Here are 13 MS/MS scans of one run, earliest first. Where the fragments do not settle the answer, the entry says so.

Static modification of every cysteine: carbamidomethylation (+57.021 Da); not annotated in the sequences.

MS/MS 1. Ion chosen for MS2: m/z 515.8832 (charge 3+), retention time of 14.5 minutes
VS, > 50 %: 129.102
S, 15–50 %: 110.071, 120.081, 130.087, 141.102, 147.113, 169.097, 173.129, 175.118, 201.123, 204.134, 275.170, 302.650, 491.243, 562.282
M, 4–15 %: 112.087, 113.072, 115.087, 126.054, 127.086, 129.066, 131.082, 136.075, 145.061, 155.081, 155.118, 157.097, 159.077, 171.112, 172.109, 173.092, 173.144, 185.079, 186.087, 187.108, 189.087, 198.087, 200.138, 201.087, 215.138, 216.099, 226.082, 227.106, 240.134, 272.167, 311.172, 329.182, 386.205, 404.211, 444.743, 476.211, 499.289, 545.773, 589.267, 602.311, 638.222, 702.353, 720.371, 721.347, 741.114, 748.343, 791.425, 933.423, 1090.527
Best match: no peptide assigned

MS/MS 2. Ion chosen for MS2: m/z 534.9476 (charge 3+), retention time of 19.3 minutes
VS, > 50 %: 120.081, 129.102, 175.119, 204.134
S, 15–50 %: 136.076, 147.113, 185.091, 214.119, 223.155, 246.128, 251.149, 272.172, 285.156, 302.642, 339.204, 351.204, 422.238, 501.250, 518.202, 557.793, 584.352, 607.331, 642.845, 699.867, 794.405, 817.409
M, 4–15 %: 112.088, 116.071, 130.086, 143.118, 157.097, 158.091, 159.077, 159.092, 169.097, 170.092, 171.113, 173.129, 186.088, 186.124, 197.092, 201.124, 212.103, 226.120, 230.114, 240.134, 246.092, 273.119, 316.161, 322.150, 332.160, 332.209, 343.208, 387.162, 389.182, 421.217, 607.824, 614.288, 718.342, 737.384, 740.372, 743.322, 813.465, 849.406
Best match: unidentified

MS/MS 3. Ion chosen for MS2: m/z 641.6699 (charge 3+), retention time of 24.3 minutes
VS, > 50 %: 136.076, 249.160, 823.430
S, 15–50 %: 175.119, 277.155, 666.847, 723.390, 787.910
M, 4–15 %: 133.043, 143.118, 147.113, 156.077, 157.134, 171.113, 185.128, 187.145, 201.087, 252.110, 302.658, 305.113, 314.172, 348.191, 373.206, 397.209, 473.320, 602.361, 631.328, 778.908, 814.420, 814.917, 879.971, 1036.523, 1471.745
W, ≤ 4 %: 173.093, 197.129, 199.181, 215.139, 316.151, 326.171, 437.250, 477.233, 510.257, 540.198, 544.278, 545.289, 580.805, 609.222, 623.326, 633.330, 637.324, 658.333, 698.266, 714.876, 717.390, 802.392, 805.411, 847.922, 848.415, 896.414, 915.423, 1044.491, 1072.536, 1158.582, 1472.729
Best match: YLAEIATASERDEVAKR selected as M+1
How sure: probable, 90%
Also possible: none found
Modifications: none
Elemental formula: C82H136N24O29
Bonds covered: 13 of 16
Explained peaks:
175.119 → y1
473.320 → y4
602.361 → y5
717.390 → y6
437.250 → y7++
545.289 → y9++
580.805 → y10++
631.328 → y11++
666.847 → y12++
723.390 → y13++
787.910 → y14++
823.430 → y15++
879.971 → y16++
277.155 → b2
348.191 → b3
477.233 → b4
1072.536 → y9-NH3
658.333 → y12-NH3++
714.876 → y13-NH3++
778.908 → y14-H2O++
814.420 → y15-H2O++
814.917 → y15-NH3++
249.160 → a2
143.118 → int(VA-CO)
157.134 → int(LA-CO)
171.113 → int(VA)
173.093 → int(AT)
185.128 → int(LA)
201.087 → int(AE)
314.172 → int(LAE)
136.076 → Y immonium

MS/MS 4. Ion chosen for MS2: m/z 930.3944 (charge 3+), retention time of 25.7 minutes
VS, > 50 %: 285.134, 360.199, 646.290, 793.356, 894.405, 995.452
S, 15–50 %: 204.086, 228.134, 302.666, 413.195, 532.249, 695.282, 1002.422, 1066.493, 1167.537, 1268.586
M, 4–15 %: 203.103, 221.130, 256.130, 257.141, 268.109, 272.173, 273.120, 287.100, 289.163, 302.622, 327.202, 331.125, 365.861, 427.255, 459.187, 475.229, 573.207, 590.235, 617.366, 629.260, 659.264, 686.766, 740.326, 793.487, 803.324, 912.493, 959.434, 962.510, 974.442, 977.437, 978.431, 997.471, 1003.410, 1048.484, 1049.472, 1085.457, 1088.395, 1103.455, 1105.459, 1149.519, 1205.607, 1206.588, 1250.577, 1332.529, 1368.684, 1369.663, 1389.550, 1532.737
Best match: none found
Some peaks fit a peptide that may have been co-isolated: FHQMDSGQATDNGMTTATTFNGDAGGR (3+), giving b2 285.134, y3 289.163, y4 360.199, b3 413.195, y5 475.229, y6 532.249, y7 646.290, b5 659.264, y8 793.356, y9 894.405, y10 995.452, y11 1066.493, b10 1103.455, y12 1167.537, y13 1268.586, b12 1332.529, b13 1389.550

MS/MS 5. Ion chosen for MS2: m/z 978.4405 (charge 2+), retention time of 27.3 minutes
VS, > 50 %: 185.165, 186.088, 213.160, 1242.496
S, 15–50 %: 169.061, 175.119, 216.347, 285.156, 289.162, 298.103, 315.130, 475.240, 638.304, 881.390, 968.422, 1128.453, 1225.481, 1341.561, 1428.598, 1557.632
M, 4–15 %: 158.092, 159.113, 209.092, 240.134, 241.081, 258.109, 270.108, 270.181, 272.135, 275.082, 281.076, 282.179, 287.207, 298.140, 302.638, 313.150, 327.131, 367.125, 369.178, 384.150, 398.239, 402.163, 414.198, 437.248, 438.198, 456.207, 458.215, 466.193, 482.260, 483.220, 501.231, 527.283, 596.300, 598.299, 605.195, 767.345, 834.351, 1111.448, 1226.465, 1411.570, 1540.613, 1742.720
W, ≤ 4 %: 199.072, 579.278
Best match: no peptide assigned
Some peaks fit a peptide that may have been co-isolated: LVGQESVNCSNEYWNR (2+), giving y1 175.119, b2 213.160, b3 270.181, y2 289.162, b4 398.239, y3 475.240, b5 527.283, y4 638.304, y5 767.345, y6 881.390, y7 968.422, y8 1128.453, y9 1242.496, y10 1341.561, y11 1428.598, y12 1557.632, y14 1742.720

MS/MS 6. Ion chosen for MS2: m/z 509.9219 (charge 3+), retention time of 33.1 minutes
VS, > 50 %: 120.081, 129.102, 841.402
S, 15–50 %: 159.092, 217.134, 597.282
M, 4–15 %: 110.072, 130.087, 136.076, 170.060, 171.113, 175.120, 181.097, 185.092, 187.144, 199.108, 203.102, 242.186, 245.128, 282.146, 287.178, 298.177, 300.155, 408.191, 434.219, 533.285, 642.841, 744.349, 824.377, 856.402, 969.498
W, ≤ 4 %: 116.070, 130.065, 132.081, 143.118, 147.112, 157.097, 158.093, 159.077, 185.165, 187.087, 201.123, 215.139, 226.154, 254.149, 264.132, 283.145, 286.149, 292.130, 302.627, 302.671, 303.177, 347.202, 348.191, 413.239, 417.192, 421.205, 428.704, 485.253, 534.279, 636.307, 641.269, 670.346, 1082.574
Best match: not identified
Some peaks fit a peptide that may have been co-isolated: FPTTLKPFYMQR (3+), giving y1 175.120, b2 245.128, y2 303.177, y3 434.219, y4 597.282, y5 744.349, y6 841.402, y7 969.498

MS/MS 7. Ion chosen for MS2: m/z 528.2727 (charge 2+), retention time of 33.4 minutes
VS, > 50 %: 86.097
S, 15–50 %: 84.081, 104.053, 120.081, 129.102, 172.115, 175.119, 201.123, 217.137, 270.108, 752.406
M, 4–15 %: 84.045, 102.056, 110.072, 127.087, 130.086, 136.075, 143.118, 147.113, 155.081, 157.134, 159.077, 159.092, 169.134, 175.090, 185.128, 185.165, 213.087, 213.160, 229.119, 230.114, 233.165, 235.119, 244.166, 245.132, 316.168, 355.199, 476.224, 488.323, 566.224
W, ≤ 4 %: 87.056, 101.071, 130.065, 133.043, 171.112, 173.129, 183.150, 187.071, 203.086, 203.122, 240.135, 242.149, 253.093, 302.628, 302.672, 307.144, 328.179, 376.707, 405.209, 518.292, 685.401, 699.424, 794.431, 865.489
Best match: unknown

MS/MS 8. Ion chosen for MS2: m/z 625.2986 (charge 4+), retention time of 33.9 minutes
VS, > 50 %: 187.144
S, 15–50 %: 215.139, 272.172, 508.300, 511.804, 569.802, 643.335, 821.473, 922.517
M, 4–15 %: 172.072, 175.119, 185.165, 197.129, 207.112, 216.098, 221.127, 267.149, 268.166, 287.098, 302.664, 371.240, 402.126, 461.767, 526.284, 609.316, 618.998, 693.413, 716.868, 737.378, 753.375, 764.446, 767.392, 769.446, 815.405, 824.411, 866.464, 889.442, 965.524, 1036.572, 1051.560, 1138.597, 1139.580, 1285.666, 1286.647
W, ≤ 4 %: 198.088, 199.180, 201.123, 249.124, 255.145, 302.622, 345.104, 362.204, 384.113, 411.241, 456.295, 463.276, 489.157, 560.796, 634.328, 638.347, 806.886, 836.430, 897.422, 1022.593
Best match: unknown

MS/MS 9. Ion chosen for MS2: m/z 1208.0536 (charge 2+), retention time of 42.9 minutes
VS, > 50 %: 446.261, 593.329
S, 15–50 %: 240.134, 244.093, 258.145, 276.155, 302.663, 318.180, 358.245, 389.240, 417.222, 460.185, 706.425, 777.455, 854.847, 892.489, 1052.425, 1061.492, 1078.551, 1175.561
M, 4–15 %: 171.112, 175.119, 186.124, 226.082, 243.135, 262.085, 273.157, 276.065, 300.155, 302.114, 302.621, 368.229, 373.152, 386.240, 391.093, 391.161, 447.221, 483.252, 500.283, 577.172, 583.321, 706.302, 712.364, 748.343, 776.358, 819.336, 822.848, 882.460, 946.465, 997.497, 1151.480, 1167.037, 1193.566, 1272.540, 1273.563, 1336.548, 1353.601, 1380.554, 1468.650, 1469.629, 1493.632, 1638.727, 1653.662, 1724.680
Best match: unassigned
Some peaks fit a peptide that may have been co-isolated: KGSINM[Oxidation]EGLDCDWDAIFGLEK (2+), giving b2 186.124, b3 273.157, y2 276.155, b4 386.240, y3 389.240, y4 446.261, b5 500.283, y5 593.329, b7 776.358, y7 777.455, b9 946.465, b10 1061.492, y9 1078.551, b12 1336.548, y12 1468.650

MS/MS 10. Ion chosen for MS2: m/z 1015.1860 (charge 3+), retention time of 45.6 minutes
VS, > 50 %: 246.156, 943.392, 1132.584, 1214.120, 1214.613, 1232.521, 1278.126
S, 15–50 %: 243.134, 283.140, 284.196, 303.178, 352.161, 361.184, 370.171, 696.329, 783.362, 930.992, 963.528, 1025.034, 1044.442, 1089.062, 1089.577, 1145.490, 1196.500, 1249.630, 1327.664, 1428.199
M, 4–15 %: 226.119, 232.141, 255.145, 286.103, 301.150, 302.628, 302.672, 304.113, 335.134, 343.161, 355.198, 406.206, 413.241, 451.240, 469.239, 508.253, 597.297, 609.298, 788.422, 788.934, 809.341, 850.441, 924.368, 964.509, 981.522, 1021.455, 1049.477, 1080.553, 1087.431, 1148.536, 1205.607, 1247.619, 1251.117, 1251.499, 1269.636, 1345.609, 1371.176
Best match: none found

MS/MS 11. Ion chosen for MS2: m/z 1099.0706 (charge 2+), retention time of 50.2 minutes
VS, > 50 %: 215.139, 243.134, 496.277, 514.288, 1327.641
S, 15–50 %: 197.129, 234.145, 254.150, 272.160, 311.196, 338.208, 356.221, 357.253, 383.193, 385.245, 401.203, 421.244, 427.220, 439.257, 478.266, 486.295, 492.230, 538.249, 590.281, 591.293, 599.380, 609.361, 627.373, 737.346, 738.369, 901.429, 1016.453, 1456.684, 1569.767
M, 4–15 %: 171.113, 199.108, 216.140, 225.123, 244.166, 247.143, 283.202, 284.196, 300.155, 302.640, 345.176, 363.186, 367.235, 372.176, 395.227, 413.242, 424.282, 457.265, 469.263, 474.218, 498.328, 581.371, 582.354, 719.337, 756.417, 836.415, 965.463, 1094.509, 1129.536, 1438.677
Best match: unidentified

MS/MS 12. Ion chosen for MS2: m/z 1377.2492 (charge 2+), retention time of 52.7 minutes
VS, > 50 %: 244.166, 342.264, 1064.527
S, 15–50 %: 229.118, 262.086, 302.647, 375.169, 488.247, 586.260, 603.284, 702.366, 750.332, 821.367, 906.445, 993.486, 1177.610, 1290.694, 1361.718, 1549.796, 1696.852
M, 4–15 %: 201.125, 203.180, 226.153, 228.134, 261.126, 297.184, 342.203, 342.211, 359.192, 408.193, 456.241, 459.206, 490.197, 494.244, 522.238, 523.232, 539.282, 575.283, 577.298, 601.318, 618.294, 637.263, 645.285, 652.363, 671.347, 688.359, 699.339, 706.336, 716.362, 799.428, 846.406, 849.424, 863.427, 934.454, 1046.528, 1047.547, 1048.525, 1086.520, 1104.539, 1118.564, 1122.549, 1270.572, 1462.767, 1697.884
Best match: no peptide assigned

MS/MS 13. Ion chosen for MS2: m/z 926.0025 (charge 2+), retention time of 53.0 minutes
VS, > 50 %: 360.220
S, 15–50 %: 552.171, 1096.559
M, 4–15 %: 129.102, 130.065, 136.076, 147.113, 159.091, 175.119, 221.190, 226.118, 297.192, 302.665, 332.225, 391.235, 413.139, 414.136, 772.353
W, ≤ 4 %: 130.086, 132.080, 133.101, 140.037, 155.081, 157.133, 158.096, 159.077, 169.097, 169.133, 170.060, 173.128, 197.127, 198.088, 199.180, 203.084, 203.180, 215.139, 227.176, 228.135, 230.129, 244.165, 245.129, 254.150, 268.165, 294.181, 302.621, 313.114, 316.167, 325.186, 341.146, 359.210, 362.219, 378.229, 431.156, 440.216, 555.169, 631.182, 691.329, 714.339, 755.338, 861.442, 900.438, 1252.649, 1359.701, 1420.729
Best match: no peptide assigned
Some peaks fit a peptide that may have been co-isolated: WEDPAGVPVSVFMFGGR (2+), giving y1 175.119, b3 431.156, y6 714.339, b7 755.338, y8 900.438, y10 1096.559, y12 1252.649

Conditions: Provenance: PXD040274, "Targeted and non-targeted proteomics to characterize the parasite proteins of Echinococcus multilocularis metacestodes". Origin (species): Echinococcus multilocularis. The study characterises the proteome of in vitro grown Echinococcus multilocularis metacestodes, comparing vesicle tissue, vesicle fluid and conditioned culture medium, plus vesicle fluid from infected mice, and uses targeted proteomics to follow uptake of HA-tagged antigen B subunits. Vesicle tissue lysed in 8 M urea, reduced, alkylated, short SDS-PAGE, lane cut into five slices, in-gel trypsin digestion; nanoLC C18 40-min gradient on Q Exactive, data-dependent top-10 label-free acquisition. The sample: material: metacestode vesicle tissue; method: nanoLC C18, Q Exactive, data-dependent label-free. Digested with trypsin. The technique used to fragment the peptides was HCD.